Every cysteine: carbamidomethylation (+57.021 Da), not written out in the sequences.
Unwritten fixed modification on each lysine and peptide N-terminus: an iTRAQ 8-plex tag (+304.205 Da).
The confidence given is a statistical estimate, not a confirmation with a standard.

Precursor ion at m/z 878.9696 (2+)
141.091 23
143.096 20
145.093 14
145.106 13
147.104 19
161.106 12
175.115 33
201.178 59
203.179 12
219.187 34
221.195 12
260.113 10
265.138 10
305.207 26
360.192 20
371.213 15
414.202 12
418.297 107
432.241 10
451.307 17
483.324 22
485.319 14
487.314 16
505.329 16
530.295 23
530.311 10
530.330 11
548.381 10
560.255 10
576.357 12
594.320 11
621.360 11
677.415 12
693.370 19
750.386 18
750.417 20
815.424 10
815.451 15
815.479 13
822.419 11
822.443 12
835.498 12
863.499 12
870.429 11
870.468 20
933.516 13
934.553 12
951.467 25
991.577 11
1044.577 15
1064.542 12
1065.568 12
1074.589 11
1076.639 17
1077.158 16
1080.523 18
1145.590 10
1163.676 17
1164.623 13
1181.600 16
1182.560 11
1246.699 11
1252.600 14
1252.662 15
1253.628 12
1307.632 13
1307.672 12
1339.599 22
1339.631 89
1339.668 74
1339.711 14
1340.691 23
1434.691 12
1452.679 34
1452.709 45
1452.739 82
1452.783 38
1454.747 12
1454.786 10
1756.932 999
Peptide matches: {"LSATEEEVYNAAR": "highly likely"}
PTMs: only the fixed ones; Calculated mass: 1755.8946 Da; Mass error: +17.1 ppm; Order taken from the database: V8-R13
Peak assignments:
m/z 414.202: y4-NH3
m/z 418.297: b1
m/z 487.314: b2-H2O
m/z 505.329: b2
m/z 548.381: a3
m/z 576.357: b3
m/z 677.415: b4
m/z 693.370: y6
m/z 822.419: y7
m/z 870.429: parent-NH3^2
m/z 951.467: y8
m/z 1064.542: b7
m/z 1145.590: b8-H2O
m/z 1252.600: y11
m/z 1339.599: y12

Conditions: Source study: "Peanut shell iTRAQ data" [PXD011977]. Taxon: Arachis hypogaea. Conditions of this sample: run type: fraction series; material: shell; extract: high-pH reversed-phase peptide fraction; itraq channels: mixed treatment conditions. Protease for the digest: trypsin. Which instrument? TripleTOF 5600.